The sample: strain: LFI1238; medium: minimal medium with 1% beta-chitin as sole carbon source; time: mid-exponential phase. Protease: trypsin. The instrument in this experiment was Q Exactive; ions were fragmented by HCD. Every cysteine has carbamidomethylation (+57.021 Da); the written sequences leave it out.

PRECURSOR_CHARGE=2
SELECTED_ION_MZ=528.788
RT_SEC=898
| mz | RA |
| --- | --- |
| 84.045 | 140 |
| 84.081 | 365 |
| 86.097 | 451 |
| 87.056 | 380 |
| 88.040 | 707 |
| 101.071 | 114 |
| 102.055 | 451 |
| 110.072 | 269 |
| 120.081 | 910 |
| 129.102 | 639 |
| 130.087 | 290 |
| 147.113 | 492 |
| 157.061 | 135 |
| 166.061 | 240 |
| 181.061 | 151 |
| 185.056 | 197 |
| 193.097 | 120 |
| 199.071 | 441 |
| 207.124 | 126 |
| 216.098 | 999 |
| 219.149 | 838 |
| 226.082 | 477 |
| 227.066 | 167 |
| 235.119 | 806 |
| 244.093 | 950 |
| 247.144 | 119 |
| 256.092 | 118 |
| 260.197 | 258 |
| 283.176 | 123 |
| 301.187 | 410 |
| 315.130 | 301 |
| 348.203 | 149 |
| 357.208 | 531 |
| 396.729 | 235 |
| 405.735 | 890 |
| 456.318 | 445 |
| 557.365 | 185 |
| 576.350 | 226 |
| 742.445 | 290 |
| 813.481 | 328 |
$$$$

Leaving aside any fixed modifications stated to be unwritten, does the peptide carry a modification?
The answer is no.

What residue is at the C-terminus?
Lysine, K.

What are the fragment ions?
a2 at 216.098, b2 at 244.093, y1-H2O at 129.102, y1 at 147.113, b2-H2O at 226.082, imm. L/I at 86.097, imm. E at 102.055, y4 at 456.318, a1 at 87.056, imm. K-NH3 at 84.081, y8 at 813.481, b3 at 315.130, y7 at 742.445, y1-NH3 at 130.087, y2 at 260.197, y5 at 557.365, b2-NH3 at 227.066, imm. E-H2O at 84.045, imm. Q at 101.071

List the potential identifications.
NEAGQTPVLK (0.99)